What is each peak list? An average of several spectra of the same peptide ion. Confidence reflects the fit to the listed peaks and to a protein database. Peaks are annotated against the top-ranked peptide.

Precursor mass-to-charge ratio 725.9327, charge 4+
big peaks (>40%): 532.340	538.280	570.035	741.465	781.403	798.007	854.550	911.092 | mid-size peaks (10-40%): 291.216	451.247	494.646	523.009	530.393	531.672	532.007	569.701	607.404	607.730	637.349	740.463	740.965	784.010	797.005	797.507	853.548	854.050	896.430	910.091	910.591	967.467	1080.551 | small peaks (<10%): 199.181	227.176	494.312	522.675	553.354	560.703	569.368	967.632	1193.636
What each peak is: [(199.181, "internal II-CO"), (227.176, "internal II"), (291.216, "y1"), (451.247, "y2"), (494.646, "b10^3"), (530.393, "b2"), (532.340, "b11^3"), (538.280, "y3"), (570.035, "b12^3"), (607.404, "b7^2"), (607.730, "b13^3"), (637.349, "y4"), (741.465, "b10^2"), (781.403, "y6"), (798.007, "b11^2"), (854.550, "b12^2"), (896.430, "y7"), (911.092, "b13^2"), (967.467, "y8"), (967.632, "b14^2"), (1080.551, "y9"), (1193.636, "y10")]
Ranking:
- (itraq4)-K(itraq4)LPQSVK(itraq4)PGNIILIADGSVSC(cam)K(itraq4) (almost certain)
Backbone bonds with an ion: 13 of 21; Order taken from the database: K1-L2, P3-K7, P8-N10, G17-S18

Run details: The sample was prepared from Plasmodium falciparum. For these spectra the fragmentation method was HCD.